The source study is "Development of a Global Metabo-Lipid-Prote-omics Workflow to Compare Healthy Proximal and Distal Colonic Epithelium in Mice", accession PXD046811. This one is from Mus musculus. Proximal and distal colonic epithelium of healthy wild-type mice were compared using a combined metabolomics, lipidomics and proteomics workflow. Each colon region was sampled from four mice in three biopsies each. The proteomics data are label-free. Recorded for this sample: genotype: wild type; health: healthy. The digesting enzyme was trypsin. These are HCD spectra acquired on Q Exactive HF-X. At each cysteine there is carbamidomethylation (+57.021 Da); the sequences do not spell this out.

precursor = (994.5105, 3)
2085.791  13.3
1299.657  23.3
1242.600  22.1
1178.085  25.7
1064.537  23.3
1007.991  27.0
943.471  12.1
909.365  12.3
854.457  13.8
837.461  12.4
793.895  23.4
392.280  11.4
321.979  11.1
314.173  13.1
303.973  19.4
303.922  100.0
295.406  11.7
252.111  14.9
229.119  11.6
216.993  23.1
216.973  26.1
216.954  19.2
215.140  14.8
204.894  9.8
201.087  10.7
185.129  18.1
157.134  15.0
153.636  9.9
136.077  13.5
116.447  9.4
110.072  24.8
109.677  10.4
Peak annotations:
793.90 → y15(2+)
943.47 → y18(2+) +EAV
1007.99 → y19(2+) +E
1064.54 → y20(2+) +L
1178.09 → y22(2+) +QV
1242.60 → y23(2+) +E
185.13 → b2 +AL
314.17 → b3 +E
854.46 → b8
157.13 → a2
Interpretation: ALEALEQVLEEAVRPGADSAAFQGPWAR, good
Modified residues: none | Precursor mass error: +1.8 ppm | Share of listed intensity explained: 32% | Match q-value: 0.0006 | Species: Mus musculus | Stretches of unproven order: A1-L2, A4-L5, Q7-V8, E11-V13, R14-R28